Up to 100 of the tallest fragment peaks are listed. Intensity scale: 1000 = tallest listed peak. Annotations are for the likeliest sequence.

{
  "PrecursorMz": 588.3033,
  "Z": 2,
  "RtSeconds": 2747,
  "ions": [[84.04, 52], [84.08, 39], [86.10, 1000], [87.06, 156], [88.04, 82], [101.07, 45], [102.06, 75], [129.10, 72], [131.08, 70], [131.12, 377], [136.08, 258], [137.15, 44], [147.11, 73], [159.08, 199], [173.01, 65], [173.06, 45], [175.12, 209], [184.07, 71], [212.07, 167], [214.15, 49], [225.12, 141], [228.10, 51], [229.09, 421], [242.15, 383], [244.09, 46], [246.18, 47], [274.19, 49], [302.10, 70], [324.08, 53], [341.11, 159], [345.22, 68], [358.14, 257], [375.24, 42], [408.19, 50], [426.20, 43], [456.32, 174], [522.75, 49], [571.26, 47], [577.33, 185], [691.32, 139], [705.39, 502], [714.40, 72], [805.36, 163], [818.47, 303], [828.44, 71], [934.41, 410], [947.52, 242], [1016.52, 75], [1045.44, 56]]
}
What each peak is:
y_1 +R 175.12
y_2 +V 274.19
y_3 +T 375.24
y_5 +TT 577.33
y_6 +Q 705.39
y_7 +I 818.47
y_8 +E 947.52
b_2 +NN 229.09
b_3 +E 358.14
b_2-NH3 212.07
b_3-NH3 341.11
a_1 87.06
int NE 244.09
immonium E-H2O 84.04
immonium L/I 86.10
immonium Q 101.07
immonium E 102.06
Peptide call: NNEIQTTTVR (99%)
Modifications: none
Chemical formula: C47H82N16O19
Calculated monoisotopic mass: 1174.5942 Da
Precursor mass error: -1.8 ppm
Share of listed intensity explained: 52%
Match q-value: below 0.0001
Protein: Beta'-coat protein (COP3, B8C0Z9)
Order taken from the database: none
Further peaks fit a co-eluting peptide: LQENGC(+57.02)EGLR [z=2] - b_2 242.15, y_3 345.22, y_6 691.32, y_7 805.36, y_8 934.41

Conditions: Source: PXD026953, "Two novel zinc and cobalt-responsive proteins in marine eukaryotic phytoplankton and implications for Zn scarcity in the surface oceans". Conditions of this sample: organism: Thalassiosira pseudonana; strain: CCMP1335; material: whole cells; treatment: zinc added (no cobalt); time: log phase; medium: EDTA-buffered trace metal seawater medium. Proteins were digested with trypsin. The instrument used was Q Exactive.